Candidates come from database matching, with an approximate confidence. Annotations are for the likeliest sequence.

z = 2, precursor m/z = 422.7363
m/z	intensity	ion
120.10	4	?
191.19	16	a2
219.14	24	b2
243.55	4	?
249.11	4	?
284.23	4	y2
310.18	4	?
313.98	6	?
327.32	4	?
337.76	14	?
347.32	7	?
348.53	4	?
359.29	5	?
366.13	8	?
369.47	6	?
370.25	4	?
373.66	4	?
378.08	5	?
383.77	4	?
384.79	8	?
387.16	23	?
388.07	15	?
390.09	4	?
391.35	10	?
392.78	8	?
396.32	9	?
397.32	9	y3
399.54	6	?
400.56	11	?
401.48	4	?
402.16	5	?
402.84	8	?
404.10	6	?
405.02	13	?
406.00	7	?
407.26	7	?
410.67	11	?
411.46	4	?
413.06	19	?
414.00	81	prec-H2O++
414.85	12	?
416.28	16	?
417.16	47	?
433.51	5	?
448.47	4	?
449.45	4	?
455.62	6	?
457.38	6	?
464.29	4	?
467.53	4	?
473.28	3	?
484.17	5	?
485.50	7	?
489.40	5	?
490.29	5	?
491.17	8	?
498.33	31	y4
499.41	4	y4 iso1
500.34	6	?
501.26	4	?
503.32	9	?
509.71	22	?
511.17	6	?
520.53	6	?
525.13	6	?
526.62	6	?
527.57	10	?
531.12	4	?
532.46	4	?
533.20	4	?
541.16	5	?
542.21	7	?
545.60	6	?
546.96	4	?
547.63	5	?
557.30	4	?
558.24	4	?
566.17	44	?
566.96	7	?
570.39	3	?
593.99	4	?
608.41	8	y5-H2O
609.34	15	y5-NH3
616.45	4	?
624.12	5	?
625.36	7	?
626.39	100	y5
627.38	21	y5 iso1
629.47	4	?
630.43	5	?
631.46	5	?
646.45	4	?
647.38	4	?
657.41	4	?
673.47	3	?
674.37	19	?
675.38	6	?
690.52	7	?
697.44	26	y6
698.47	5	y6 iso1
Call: FAQTLEK[Label:13C(6)15N(2)] (confidence 99%)
Modified residues: a heavy SILAC label on K7
Precursor error: -0.1 ppm
Share of listed intensity explained: 34%
Backbone bonds with an ion: 5 of 6
Source protein: Isocitrate dehydrogenase [NADP], mitochondrial (Idh2, P54071)
Protein's organism: Mus musculus
Residues the ladder does not order: E6-K7

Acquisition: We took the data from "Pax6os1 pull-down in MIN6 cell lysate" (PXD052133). Biological source: Mus musculus. Digestion of the proteins employed trypsin. Peptides were fragmented with CID and the spectra were recorded on Orbitrap Fusion. Low-resolution MS/MS; allow 0.5 m/z on fragment masses.